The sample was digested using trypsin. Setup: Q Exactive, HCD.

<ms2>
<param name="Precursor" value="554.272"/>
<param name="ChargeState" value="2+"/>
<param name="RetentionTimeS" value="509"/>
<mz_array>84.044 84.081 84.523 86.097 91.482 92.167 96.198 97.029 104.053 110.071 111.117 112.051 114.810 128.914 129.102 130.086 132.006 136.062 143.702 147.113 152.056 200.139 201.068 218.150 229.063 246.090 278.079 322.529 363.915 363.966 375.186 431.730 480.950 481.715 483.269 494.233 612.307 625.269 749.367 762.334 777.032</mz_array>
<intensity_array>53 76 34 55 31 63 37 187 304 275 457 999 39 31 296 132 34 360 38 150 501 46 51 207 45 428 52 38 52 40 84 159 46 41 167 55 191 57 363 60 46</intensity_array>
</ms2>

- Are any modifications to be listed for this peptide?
  No, there is none to report.

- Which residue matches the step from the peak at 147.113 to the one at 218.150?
  The step is 71.037; alanine (A) has residue mass 71.037 and matches it.

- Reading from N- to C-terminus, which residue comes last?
  Residue: lysine (K).

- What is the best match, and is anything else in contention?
  MNIHEHQAK [near certain, 99%]

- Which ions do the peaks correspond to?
  E-H2O immonium 84.044 | K-NH3 immonium 84.081 | L/I immonium 86.097 | M immonium 104.053 | H immonium 110.071 | y1-H2O 129.102 | y1-NH3 130.086 | y1 147.113 | y2-H2O 200.139 | y2 218.150 | b2-NH3 229.063 | b2 246.090 | y6^2 375.186 | y7^2 431.730 | y4 483.269 | int NIHE 494.233 | y5 612.307 | b5 625.269 | y6 749.367 | b6 762.334